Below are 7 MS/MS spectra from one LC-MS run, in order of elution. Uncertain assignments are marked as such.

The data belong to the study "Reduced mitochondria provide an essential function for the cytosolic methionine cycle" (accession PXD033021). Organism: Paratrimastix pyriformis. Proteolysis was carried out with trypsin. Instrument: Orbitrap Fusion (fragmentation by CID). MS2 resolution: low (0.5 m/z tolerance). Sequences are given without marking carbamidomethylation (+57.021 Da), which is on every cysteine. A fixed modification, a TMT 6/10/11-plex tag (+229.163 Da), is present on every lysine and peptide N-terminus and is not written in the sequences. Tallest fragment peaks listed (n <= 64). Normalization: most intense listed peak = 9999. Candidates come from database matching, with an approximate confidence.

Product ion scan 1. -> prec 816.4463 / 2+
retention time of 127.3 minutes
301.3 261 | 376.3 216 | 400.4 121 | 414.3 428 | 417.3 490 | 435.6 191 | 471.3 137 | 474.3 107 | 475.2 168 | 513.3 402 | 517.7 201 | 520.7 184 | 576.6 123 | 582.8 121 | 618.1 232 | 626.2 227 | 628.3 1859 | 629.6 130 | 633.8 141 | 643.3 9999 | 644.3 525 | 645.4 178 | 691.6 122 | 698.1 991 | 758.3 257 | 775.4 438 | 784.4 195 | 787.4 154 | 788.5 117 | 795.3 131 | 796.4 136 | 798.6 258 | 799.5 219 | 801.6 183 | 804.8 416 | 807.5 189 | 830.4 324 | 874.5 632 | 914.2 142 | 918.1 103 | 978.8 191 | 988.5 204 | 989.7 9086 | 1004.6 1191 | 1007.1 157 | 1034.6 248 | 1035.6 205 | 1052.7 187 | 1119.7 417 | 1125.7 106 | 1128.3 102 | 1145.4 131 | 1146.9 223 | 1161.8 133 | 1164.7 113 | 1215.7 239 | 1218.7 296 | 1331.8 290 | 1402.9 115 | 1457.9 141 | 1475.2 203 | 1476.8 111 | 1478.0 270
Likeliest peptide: AIVDFVDPEIER [very high]
PTMs: only the fixed ones; Calculated monoisotopic mass: 1630.8769 Da; Matched intensity: 76%; Protein: Nucleolar GTP-binding protein 1 (PAPYR_7675, A0ABQ8UF03); Order taken from the database: P8-E9, I10-R12
Fragment ions:
301.3 261 b1 | 376.3 216 ? | 400.4 121 ? | 414.3 428 b2 | 417.3 490 y3 | 435.6 191 ? | 471.3 137 ? | 474.3 107 ? | 475.2 168 ? | 513.3 402 b3 | 517.7 201 ? | 520.7 184 ? | 576.6 123 ? | 582.8 121 ? | 618.1 232 ? | 626.2 227 y5-NH3 | 628.3 1859 b4 | 629.6 130 ? | 633.8 141 ? | 643.3 9999 y5 | 644.3 525 y5 isotope | 645.4 178 ? | 691.6 122 ? | 698.1 991 ? | 758.3 257 y6 | 775.4 438 b5 | 784.4 195 ? | 787.4 154 ? | 788.5 117 ? | 795.3 131 ? | 796.4 136 ? | 798.6 258 ? | 799.5 219 ? | 801.6 183 ? | 804.8 416 ? | 807.5 189 ? | 830.4 324 ? | 874.5 632 b6 | 914.2 142 ? | 918.1 103 ? | 978.8 191 ? | 988.5 204 ? | 989.7 9086 b7 | 1004.6 1191 y8 | 1007.1 157 ? | 1034.6 248 ? | 1035.6 205 ? | 1052.7 187 ? | 1119.7 417 y9 | 1125.7 106 ? | 1128.3 102 ? | 1145.4 131 ? | 1146.9 223 ? | 1161.8 133 ? | 1164.7 113 ? | 1215.7 239 b9 | 1218.7 296 y10 | 1331.8 290 y11 | 1402.9 115 ? | 1457.9 141 ? | 1475.2 203 ? | 1476.8 111 ? | 1478.0 270 ?

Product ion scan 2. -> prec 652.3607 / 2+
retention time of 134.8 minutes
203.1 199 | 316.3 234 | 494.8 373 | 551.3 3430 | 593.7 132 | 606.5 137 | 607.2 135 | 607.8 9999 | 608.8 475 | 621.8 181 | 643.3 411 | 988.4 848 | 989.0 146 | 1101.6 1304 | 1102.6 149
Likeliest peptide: LAECDGILIA [low]
Fragment ions:
203.1 199 y2 | 316.3 234 y3 | 494.8 373 ? | 551.3 3430 ? | 593.7 132 ? | 606.5 137 ? | 607.2 135 ? | 607.8 9999 ? | 608.8 475 ? | 621.8 181 ? | 643.3 411 precursor-H2O 2+ | 988.4 848 b7 | 989.0 146 ? | 1101.6 1304 b8 | 1102.6 149 b8 isotope

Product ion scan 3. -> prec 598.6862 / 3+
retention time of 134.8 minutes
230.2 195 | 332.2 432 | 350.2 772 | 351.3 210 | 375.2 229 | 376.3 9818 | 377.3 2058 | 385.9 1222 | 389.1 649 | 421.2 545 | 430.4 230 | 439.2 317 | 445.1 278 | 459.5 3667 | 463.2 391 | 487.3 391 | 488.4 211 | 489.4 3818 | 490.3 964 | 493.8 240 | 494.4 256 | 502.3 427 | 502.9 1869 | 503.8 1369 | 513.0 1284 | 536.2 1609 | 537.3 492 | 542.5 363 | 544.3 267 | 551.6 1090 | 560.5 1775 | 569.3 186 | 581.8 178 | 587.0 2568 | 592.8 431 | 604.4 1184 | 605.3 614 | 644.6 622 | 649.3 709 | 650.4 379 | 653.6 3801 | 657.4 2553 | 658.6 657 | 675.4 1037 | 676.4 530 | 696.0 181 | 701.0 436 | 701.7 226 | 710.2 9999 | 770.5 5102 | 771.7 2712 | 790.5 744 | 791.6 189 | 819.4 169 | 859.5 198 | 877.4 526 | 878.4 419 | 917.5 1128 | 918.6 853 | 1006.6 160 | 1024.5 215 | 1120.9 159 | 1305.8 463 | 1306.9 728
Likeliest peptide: GSIGLIFSN(deam)ADLK [very high]
PTMs: deamidation on N9; Calculated monoisotopic mass: 1793.0340 Da; Matched intensity: 81%; Protein: 60S acidic ribosomal protein P0 (PAPYR_723, A0ABQ8UW67); Order taken from the database: G1-I3
Fragment ions:
230.2 195 ? | 332.2 432 ? | 350.2 772 ? | 351.3 210 ? | 375.2 229 ? | 376.3 9818 y1 | 377.3 2058 y1 isotope | 385.9 1222 b6 2+ | 389.1 649 ? | 421.2 545 ? | 430.4 230 ? | 439.2 317 y6 2+ | 445.1 278 ? | 459.5 3667 b7 2+ | 463.2 391 ? | 487.3 391 b3 | 488.4 211 ? | 489.4 3818 y2 | 490.3 964 y2 isotope | 493.8 240 b8-H2O 2+ | 494.4 256 ? | 502.3 427 ? | 502.9 1869 b8 2+ | 503.8 1369 ? | 513.0 1284 y7 2+ | 536.2 1609 ? | 537.3 492 ? | 542.5 363 ? | 544.3 267 b4 | 551.6 1090 ? | 560.5 1775 b9 2+ or y8-H2O 2+ | 569.3 186 ? | 581.8 178 ? | 587.0 2568 b10-H2O 2+ | 592.8 431 ? | 604.4 1184 y3 | 605.3 614 y3 isotope | 644.6 622 ? | 649.3 709 ? | 650.4 379 ? | 653.6 3801 b11 2+ | 657.4 2553 b5 | 658.6 657 b5 isotope | 675.4 1037 y4 | 676.4 530 y4 isotope | 696.0 181 ? | 701.0 436 b12-H2O 2+ | 701.7 226 ? | 710.2 9999 b12 2+ | 770.5 5102 b6 | 771.7 2712 b6 isotope | 790.5 744 y5 | 791.6 189 y5 isotope | 819.4 169 ? | 859.5 198 ? | 877.4 526 y6 | 878.4 419 ? | 917.5 1128 b7 | 918.6 853 b7 isotope | 1006.6 160 ? | 1024.5 215 y7 | 1120.9 159 ? | 1305.8 463 b11 | 1306.9 728 ?

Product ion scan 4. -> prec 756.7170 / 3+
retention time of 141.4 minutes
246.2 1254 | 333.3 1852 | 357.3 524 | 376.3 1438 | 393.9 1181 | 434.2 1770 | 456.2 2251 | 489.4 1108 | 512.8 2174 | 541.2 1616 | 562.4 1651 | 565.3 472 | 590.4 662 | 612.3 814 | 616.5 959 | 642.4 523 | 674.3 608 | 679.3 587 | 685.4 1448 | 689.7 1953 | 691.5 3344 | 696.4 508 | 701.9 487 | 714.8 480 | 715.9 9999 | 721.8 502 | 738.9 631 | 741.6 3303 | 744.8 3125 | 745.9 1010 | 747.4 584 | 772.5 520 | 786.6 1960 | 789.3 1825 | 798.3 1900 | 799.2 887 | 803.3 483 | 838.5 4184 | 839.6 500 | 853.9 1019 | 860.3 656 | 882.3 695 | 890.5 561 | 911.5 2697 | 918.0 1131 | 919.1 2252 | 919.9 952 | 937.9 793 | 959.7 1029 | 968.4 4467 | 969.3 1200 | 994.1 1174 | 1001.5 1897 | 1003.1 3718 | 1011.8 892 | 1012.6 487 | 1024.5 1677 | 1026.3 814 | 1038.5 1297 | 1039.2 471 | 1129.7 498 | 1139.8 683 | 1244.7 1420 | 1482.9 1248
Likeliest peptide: DPVAEGLLDQYFQ(deam)QTSAR [high]
PTMs: deamidation on Q13; Calculated monoisotopic mass: 2267.1273 Da; Matched intensity: 65%; Protein: Phosphoglucomutase (PAPYR_2084, A0ABQ8UQT0); Order taken from the database: D1-V3, A17-R18
Fragment ions:
246.2 1254 y2 | 333.3 1852 y3 | 357.3 524 ? | 376.3 1438 ? | 393.9 1181 ? | 434.2 1770 y4 | 456.2 2251 ? | 489.4 1108 ? | 512.8 2174 b8 2+ | 541.2 1616 b3 | 562.4 1651 y5 | 565.3 472 y9 2+ | 590.4 662 ? | 612.3 814 b4 | 616.5 959 ? | 642.4 523 ? | 674.3 608 y6-NH3 | 679.3 587 y11 2+ | 685.4 1448 ? | 689.7 1953 ? | 691.5 3344 y6 | 696.4 508 ? | 701.9 487 ? | 714.8 480 ? | 715.9 9999 b11 2+ | 721.8 502 ? | 738.9 631 ? | 741.6 3303 b5 | 744.8 3125 ? | 745.9 1010 ? | 747.4 584 ? | 772.5 520 ? | 786.6 1960 ? | 789.3 1825 b12 2+ | 798.3 1900 b6 | 799.2 887 b6 isotope | 803.3 483 ? | 838.5 4184 y7 | 839.6 500 y7 isotope | 853.9 1019 b13 2+ | 860.3 656 ? | 882.3 695 ? | 890.5 561 ? | 911.5 2697 b7 | 918.0 1131 b14 2+ | 919.1 2252 ? | 919.9 952 ? | 937.9 793 ? | 959.7 1029 b15-H2O 2+ | 968.4 4467 b15 2+ | 969.3 1200 ? | 994.1 1174 ? | 1001.5 1897 y8 | 1003.1 3718 b16-H2O 2+ | 1011.8 892 b16 2+ | 1012.6 487 ? | 1024.5 1677 b8 | 1026.3 814 ? | 1038.5 1297 b17-H2O 2+ | 1039.2 471 ? | 1129.7 498 y9 | 1139.8 683 b9 | 1244.7 1420 y10 | 1482.9 1248 ?

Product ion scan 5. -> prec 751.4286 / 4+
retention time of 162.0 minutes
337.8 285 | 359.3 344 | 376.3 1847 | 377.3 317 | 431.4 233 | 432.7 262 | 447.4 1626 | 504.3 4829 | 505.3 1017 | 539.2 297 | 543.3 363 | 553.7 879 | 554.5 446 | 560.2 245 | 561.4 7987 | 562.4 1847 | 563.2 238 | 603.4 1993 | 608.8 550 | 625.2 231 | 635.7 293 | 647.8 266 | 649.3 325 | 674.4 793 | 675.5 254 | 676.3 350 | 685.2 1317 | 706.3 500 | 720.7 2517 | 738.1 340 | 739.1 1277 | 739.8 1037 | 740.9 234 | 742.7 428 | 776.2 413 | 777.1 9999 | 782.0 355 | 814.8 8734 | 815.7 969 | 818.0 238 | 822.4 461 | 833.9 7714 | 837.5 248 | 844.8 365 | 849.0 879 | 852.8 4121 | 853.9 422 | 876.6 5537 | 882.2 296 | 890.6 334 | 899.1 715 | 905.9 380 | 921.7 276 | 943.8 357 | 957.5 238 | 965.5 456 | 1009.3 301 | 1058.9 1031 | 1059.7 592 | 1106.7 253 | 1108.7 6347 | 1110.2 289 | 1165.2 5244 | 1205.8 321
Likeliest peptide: ELDYLGDAVYAPVHPFVVILGGAK isolated at M+1 [very high]
PTMs: only the fixed ones; Calculated monoisotopic mass: 3000.6730 Da; Matched intensity: 28%; Protein: Phosphoglycerate kinase (PGK, A0SNX2); Order taken from the database: E1-A8, Y10-A11, P12-V17, V18-I19
Fragment ions:
337.8 285 ? | 359.3 344 ? | 376.3 1847 y1 | 377.3 317 y1 isotope | 431.4 233 ? | 432.7 262 ? | 447.4 1626 y2 | 504.3 4829 y3 | 505.3 1017 y3 isotope | 539.2 297 ? | 543.3 363 y4-H2O | 553.7 879 b8 2+ | 554.5 446 ? | 560.2 245 ? | 561.4 7987 y4 | 562.4 1847 y4 isotope | 563.2 238 ? | 603.4 1993 b9 2+ | 608.8 550 ? | 625.2 231 ? | 635.7 293 ? | 647.8 266 ? | 649.3 325 ? | 674.4 793 y5 | 675.5 254 y5 isotope | 676.3 350 ? | 685.2 1317 ? | 706.3 500 ? | 720.7 2517 ? | 738.1 340 ? | 739.1 1277 ? | 739.8 1037 ? | 740.9 234 ? | 742.7 428 ? | 776.2 413 ? | 777.1 9999 ? | 782.0 355 y13 2+ | 814.8 8734 ? | 815.7 969 ? | 818.0 238 ? | 822.4 461 ? | 833.9 7714 ? | 837.5 248 ? | 844.8 365 ? | 849.0 879 ? | 852.8 4121 ? | 853.9 422 ? | 876.6 5537 ? | 882.2 296 ? | 890.6 334 ? | 899.1 715 y15 2+ | 905.9 380 ? | 921.7 276 ? | 943.8 357 ? | 957.5 238 ? | 965.5 456 ? | 1009.3 301 ? | 1058.9 1031 b17 2+ | 1059.7 592 ? | 1106.7 253 b8 | 1108.7 6347 ? | 1110.2 289 ? | 1165.2 5244 ? | 1205.8 321 ?

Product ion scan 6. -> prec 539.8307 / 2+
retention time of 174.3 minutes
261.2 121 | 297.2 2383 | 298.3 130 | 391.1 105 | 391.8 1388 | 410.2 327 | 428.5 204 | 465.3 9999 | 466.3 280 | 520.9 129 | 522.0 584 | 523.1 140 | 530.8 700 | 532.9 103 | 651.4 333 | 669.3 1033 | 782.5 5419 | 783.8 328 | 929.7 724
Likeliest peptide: VVAGLLFM [very high]
PTMs: only the fixed ones; Calculated monoisotopic mass: 1077.6459 Da; Matched intensity: 44%; Protein: Reticulon domain-containing protein (PAPYR_5710, A0ABQ8UGZ4); Order taken from the database: V1-V2, A3-L5
Fragment ions:
261.2 121 ? | 297.2 2383 y2 | 298.3 130 ? | 391.1 105 ? | 391.8 1388 ? | 410.2 327 y3 | 428.5 204 b2 | 465.3 9999 ? | 466.3 280 ? | 520.9 129 ? | 522.0 584 ? | 523.1 140 ? | 530.8 700 precursor-H2O 2+ | 532.9 103 ? | 651.4 333 ? | 669.3 1033 b5 | 782.5 5419 b6 | 783.8 328 ? | 929.7 724 b7

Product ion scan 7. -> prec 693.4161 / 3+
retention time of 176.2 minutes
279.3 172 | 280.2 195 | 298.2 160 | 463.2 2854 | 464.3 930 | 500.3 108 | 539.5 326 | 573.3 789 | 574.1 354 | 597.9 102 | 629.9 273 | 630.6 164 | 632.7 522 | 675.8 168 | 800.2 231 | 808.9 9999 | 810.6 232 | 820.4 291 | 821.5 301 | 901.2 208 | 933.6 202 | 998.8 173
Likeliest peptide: ELIADLNFLKPSLF [high]
PTMs: only the fixed ones; Calculated monoisotopic mass: 2077.2229 Da; Matched intensity: 82%; Protein: Long chain acyl-CoA synthetase 7 (PAPYR_4193, A0ABQ8UP42); Order taken from the database: E1-F8, P11-F14
Fragment ions:
279.3 172 ? | 280.2 195 ? | 298.2 160 ? | 463.2 2854 y4 | 464.3 930 y4 isotope | 500.3 108 ? | 539.5 326 ? | 573.3 789 b8 2+ | 574.1 354 ? | 597.9 102 ? | 629.9 273 b9 2+ | 630.6 164 ? | 632.7 522 ? | 675.8 168 ? | 800.2 231 ? | 808.9 9999 b10 2+ | 810.6 232 ? | 820.4 291 y5 | 821.5 301 ? | 901.2 208 ? | 933.6 202 y6 | 998.8 173 ?